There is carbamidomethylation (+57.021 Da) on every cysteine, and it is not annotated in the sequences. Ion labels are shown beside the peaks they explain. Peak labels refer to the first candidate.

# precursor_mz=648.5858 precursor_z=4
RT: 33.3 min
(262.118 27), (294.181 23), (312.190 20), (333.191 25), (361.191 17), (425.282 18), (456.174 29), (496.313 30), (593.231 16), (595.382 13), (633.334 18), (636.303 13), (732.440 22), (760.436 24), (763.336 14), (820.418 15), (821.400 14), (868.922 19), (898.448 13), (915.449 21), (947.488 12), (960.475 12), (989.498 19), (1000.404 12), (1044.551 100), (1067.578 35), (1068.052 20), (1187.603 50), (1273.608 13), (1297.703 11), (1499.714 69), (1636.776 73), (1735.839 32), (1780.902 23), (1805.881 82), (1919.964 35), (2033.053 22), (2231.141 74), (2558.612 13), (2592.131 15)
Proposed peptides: not identified
Neutral mass: 2590.314 Da

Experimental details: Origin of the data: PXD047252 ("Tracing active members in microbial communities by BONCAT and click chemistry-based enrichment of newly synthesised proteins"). The study covers Saccharomyces cerevisiae and Escherichia coli str. K-12 substr. W3110. The protease here was trypsin. The measurements were made on Bruker Daltonics timsTOF series.